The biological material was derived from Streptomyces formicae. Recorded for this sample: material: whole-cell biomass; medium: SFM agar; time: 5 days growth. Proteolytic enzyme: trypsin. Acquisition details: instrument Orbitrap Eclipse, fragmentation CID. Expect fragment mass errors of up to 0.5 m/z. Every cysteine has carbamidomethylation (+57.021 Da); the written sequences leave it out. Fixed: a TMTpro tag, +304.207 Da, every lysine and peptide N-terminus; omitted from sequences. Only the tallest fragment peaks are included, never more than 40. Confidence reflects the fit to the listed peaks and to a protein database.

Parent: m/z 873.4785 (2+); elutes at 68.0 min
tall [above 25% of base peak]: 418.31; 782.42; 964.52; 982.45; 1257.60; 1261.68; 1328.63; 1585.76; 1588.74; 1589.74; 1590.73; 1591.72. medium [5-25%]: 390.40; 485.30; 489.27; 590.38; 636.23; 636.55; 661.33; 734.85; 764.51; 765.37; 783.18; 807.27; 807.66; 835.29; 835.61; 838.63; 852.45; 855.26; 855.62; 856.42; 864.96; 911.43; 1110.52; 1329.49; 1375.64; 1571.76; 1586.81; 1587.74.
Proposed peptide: LAFQAEPAENPVR, probability 99%
Modifications: only the fixed ones | Molecular formula: C72[13C]7H125N19[15N]2O23 | Theoretical neutral mass: 1744.9433 Da | Bond coverage: 9 of 12
Explained peaks:
485.30 → y4
782.42 → y7
911.43 → y8
982.45 → y9
1110.52 → y10
1257.60 → y11
1328.63 → y12
418.31 → b1
489.27 → b2
636.23 → b3
764.51 → b4
835.61 → b5
964.52 → b6
1261.68 → b9
1375.64 → b10
1571.76 → b12
390.40 → a1
807.66 → a5
1329.49 → y12 isotope